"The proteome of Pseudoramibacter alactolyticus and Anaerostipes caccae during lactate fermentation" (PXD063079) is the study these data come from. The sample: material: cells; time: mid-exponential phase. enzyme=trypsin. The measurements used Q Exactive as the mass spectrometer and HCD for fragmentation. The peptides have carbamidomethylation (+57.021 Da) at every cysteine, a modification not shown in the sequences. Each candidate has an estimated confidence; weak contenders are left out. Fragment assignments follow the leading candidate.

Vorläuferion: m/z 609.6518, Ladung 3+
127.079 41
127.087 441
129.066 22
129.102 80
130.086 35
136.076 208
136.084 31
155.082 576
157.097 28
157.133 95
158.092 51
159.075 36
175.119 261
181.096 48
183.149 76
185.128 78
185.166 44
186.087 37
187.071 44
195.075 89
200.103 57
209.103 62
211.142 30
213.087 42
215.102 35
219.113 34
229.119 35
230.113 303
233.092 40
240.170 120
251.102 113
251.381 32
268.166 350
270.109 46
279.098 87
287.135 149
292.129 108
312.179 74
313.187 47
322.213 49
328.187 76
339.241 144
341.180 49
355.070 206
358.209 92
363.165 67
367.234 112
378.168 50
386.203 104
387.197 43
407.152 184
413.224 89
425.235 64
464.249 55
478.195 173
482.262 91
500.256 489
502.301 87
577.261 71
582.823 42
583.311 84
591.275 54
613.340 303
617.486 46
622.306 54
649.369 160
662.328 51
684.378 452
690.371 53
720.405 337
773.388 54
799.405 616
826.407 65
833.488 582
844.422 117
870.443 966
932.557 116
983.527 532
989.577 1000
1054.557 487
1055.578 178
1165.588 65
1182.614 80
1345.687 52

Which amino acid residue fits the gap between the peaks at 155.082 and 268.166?
Spacing 113.084 -> leucine or isoleucine (L/I), residue mass 113.084.

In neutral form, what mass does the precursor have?
The m/z less the proton mass (1.00728), all multiplied by 3, is 1825.934 Da.

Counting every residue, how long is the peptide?
Its length is 17 residues.

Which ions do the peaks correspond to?
175.119 (y1) | 312.179 (y2) | 413.224 (y3) | 500.256 (y4) | 613.340 (y5) | 684.378 (y6) | 799.405 (y7) | 870.443 (y8) | 983.527 (y9) | 1054.557 (y10) | 1182.614 (y11) | 1345.687 (y12) | 155.082 (b2) | 268.166 (b3) | 367.234 (b4) | 482.262 (b5) | 773.388 (b7) | 844.422 (b8) | 158.092 (y1-NH3) | 1165.588 (y11-NH3) | 464.249 (b5-H2O) | 826.407 (b8-H2O) | 127.087 (a2) | 240.170 (a3) | 339.241 (a4) | 157.133 (internal AL-CO) | 159.075 (internal AD-CO) | 183.149 (internal PL-CO) | 185.128 (internal AL) | 187.071 (internal AD) | 200.103 (internal QA) | 211.142 (internal PL) | 215.102 (internal VD) | 251.102 (internal DY-CO) | 279.098 (internal DY) | 292.129 (internal YQ) | 313.187 (internal QAL) | 328.187 (internal LVD) | 363.165 (internal YQA) | 378.168 (internal VDY) | 478.195 (internal DYQA) | 136.076 (immonium Y)

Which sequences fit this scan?
GPLVDYQALADALSTHR (99%)

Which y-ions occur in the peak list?
y1, y2, y3, y4, y5, y6, y7, y8, y9, y10, y11 and y12.

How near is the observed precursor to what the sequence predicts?
The computed m/z is 609.6514; the error is therefore +0.7 ppm.

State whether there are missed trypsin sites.
None present.

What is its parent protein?
4-phosphoerythronate dehydrogenase (pdxB, E6MER5, Pseudoramibacter alactolyticus), residues 235 to 251.